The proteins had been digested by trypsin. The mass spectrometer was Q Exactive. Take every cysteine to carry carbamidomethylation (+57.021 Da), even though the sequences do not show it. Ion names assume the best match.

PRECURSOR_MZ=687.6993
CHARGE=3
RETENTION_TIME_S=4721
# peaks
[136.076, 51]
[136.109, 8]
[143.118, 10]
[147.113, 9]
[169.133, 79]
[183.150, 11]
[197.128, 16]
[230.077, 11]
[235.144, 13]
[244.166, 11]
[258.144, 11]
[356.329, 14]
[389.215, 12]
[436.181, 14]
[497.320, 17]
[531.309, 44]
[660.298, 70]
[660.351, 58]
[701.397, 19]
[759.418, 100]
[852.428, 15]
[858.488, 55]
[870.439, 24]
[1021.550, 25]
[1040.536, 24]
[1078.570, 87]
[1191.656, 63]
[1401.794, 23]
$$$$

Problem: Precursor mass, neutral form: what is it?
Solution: Taking the proton mass 1.00728 off the m/z and then multiplying by 3 gives 2060.076 Da.

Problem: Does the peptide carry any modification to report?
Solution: No reportable modification.

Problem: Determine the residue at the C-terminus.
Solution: The residue is lysine (K).

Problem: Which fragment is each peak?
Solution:
- y6, 759.418
- y9, 1078.570
- a2, 169.133
- b7, 660.298
- y10, 1191.656
- y5, 660.351
- y7, 858.488
- immonium Y, 136.076
- y4, 531.309
- y8, 1021.550
- b11, 1040.536
- b9, 870.439
- y12, 1401.794
- y12++, 701.397
- b2, 197.128
- b9-H2O, 852.428
- internal DGG, 230.077
- y2, 244.166
- y1, 147.113

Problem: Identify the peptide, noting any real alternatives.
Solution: PVYDGGAPIIGYVVEMRPK [0.99]

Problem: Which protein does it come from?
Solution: Titin (Ttn, A2ASS6), residues 20309 to 20327.

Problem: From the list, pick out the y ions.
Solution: y1, y2, y4, y5, y6, y7, y8, y9, y10 and y12.

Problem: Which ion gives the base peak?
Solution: The signal at m/z 759.418 corresponds to y6, namely the last 6 residues (VEMRPK), charge 1+.

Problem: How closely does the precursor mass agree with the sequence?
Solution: The theoretical value, m/z 687.6994, yields a relative error of -0.2 ppm.